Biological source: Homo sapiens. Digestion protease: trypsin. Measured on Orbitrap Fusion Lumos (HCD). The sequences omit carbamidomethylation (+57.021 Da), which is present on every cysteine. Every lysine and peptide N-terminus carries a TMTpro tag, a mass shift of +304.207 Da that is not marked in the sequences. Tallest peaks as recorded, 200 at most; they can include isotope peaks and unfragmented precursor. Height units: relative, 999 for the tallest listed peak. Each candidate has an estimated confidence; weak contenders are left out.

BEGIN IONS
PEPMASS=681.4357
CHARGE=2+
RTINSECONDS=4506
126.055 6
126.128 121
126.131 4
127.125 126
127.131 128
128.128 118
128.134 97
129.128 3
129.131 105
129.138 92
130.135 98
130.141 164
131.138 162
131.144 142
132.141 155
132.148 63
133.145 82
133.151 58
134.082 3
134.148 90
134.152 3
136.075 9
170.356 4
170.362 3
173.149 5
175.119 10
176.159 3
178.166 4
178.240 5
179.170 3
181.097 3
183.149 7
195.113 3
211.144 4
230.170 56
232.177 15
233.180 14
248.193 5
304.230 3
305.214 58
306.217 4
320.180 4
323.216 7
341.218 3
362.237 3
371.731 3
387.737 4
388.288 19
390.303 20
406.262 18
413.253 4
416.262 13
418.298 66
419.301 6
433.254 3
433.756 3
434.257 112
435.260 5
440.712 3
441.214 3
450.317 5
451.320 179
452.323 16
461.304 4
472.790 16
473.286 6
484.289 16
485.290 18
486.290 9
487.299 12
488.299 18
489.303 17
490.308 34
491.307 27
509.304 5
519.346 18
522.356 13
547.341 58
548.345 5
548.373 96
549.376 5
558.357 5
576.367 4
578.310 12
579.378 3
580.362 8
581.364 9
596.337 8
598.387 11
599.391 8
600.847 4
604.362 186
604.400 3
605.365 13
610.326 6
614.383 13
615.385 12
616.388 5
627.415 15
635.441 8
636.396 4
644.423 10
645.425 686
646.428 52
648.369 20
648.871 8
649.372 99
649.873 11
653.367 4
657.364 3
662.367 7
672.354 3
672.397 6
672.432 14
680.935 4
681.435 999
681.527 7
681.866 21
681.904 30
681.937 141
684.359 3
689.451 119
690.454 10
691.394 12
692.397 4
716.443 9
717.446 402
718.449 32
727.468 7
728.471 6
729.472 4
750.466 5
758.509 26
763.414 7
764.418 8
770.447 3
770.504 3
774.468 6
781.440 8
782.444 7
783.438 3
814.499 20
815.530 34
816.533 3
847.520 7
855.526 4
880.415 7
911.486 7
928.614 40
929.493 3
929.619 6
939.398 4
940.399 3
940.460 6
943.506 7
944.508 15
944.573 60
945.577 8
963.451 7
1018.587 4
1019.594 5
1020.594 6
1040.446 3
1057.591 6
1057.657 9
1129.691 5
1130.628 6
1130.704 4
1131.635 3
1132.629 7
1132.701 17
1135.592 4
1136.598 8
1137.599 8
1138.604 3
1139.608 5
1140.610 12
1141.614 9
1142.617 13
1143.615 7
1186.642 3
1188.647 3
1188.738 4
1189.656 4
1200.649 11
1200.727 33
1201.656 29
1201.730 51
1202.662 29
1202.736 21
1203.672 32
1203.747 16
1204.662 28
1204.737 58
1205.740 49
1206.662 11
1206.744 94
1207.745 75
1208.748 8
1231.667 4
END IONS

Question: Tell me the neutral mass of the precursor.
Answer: M = (m/z − 1.00728) × 2 = 1360.857 Da.

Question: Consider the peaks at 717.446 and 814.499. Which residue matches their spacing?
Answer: A difference of 97.053 is observed; it matches proline (P), residue mass 97.053.

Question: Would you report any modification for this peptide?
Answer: Modifications to report: none.

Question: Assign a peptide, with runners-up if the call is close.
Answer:
  ELGLPPK, firm, 99%

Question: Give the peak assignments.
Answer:
y1 451.320
y2 548.373
y3 645.425
y4 758.509
y5 815.530
y6 928.614
b1 434.257
b2 547.341
b3 604.362
b4 717.446
b5 814.499
y3-H2O 627.415
a1 406.262
a2 519.346
a3 576.367
a4 689.451
prec-H2O++ 672.432
prec++ 681.435
int LP-CO 183.149
int PP 195.113
int LP 211.144
whole tag 305.214
tag reporter 126.128
tag reporter 126.131
tag reporter 127.125
tag reporter 127.131
tag reporter 128.128
tag reporter 128.134
tag reporter 129.128
tag reporter 129.131
tag reporter 129.138
tag reporter 130.135
tag reporter 130.141
tag reporter 131.138
tag reporter 131.144
tag reporter 132.141
tag reporter 132.148
tag reporter 133.145
tag reporter 133.151
tag reporter 134.148
tag reporter 134.152
whole tag 13C 306.217
b1 13C 435.260
y1 13C 452.323
b2 13C 548.345
y2 13C 549.376
b3 13C 605.365
y3 13C 646.428
a4 13C 690.454
b4 13C 718.449
y5 13C 816.533
y6 13C 929.619

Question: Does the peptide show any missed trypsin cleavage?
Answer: Count: 0.

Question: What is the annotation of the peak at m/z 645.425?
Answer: The ion observed at m/z 645.425 is y3. It represents the last 3 residues (PPK), charge 1+.

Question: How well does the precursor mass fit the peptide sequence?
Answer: Theory gives m/z 681.4360; the error is then -0.5 ppm.

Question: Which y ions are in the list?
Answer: y1, y2, y3, y4, y5 and y6.